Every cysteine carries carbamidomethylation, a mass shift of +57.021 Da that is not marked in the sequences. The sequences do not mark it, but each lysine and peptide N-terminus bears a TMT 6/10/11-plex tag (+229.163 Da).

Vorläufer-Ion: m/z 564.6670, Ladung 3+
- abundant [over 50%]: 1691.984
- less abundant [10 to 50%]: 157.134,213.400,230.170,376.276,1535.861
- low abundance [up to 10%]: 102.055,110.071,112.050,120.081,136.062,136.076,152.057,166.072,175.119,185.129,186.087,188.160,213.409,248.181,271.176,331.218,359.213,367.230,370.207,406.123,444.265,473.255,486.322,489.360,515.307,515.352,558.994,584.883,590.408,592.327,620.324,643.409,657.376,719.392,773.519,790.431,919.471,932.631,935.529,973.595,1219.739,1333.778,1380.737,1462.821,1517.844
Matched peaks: 175.119: y1, 773.519: y4, 973.595: y6, 1219.739: y8, 1333.778: y9, 359.213: b1, 473.255: b2, 620.324: b3, 719.392: b4, 790.431: b5, 919.471: b6, 515.352: y2-NH3, 643.409: y3-NH3, 331.218: a1, 592.327: a3, 558.994: precursor-NH3+++, 1691.984: precursor, 102.055: immonium E, 120.081: immonium F, 230.170: cleaved tag
ID: ENFVAEIQKR - 0.99
Modified residues: only the fixed ones
Formula: C70[13C]8H128N18[15N]2O21
Bond coverage: 7 of 9
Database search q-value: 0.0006
Observed mass: 1690.979 Da

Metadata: Organism: Homo sapiens. Conditions of this sample: material: esophageal biopsy; multiplexed: Barrett's esophagus, paired adjacent normal and non-Barrett's control biopsies. Enzyme: trypsin. Acquisition was done on Q Exactive HF-X. Processing: isotope clusters collapsed and converted to charge 1; other peaks left as measured.